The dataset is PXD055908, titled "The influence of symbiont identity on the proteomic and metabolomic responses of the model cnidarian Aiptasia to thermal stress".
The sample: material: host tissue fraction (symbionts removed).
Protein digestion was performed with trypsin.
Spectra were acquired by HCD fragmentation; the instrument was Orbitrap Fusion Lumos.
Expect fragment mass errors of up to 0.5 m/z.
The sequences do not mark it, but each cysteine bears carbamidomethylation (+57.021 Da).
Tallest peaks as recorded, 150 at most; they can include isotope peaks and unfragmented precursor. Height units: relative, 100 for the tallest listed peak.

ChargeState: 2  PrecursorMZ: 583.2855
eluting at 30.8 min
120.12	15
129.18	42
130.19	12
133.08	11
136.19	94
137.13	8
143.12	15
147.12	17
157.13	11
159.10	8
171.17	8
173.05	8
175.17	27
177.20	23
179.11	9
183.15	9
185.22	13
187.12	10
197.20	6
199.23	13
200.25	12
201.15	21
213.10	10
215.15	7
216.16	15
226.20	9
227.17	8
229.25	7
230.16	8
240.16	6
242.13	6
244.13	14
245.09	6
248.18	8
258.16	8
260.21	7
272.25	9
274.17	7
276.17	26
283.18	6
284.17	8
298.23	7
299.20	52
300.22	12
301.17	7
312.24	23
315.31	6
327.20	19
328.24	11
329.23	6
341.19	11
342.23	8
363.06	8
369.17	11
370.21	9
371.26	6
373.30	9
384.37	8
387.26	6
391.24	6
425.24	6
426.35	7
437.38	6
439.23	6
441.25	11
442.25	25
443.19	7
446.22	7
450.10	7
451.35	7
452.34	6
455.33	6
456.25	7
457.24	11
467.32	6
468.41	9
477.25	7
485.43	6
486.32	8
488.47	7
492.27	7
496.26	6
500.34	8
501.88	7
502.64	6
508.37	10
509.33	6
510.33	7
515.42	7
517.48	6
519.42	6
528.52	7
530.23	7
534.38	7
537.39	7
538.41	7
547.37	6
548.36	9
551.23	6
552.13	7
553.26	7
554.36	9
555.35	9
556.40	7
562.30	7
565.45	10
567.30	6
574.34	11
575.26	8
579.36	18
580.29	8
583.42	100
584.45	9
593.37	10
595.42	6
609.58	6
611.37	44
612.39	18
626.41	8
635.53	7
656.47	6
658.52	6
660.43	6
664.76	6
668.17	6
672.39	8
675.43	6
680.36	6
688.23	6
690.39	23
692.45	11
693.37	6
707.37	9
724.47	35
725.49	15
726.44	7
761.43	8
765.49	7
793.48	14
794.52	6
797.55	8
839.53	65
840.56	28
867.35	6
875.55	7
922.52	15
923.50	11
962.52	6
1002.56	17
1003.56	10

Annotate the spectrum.
175.17 y1 +R; 312.24 y2 +H; 441.25 y3 +E; 554.36 y4 +L; 611.37 y5 +G; 724.47 y6 +L; 839.53 y7 +D; 1002.56 y8 +Y; 327.20 b2 +YY; 442.25 b3 +D; 555.35 b4 +L; 157.13 y1-18; 593.37 y5-18; 707.37 b6-18; 299.20 a2; 574.34 p-18(2+); 443.19 b3 iso1; 840.56 y7 iso1; 1003.56 y8 iso1

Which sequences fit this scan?
YYDLGLEHR
Assignment confidence: 99%

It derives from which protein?
Isocitrate dehydrogenase [NADP] (A0A913YCK2), residues 80 to 88.